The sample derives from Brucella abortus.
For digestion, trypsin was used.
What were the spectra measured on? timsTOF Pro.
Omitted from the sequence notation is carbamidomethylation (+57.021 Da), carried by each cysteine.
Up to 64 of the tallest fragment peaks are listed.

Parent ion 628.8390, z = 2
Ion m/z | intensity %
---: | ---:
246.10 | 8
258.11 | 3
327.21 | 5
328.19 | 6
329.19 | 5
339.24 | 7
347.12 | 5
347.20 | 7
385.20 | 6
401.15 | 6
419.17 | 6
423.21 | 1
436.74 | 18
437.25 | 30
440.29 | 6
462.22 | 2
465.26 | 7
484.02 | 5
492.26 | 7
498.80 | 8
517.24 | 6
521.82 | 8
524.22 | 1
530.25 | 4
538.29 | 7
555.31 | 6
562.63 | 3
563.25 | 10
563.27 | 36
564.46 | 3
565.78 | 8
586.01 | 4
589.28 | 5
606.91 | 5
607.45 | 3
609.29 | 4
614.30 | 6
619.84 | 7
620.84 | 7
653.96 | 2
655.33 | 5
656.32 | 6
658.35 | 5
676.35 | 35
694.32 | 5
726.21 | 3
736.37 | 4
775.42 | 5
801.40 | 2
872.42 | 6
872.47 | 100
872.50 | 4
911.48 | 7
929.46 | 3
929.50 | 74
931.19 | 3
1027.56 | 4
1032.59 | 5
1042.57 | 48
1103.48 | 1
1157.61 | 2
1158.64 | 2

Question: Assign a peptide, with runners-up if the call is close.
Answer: VDIGPVITDEAK
Assignment confidence: confident

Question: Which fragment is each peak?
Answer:
347.20 y3
385.20 b4
436.74 y8(2+)
462.22 y4
465.26 y9(2+)
563.27 y5
619.84 prec-H2O(2+)
655.33 PVITDE internal
658.35 y6-H2O
676.35 y6
775.42 y7
872.47 y8
911.48 y9-H2O
929.50 y9
1042.57 y10
1157.61 y11

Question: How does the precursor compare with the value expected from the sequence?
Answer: Theory gives m/z 628.8403; the error is then -2.0 ppm.

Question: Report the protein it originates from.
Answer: Bifunctional protein PutA (BruAb2_0509, Q578K6), residues 875 to 886.

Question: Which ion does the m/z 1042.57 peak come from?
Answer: What appears at m/z 1042.57 is y10, namely the last 10 residues (IGPVITDEAK), charge 1+.

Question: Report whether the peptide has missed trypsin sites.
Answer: The peptide contains none.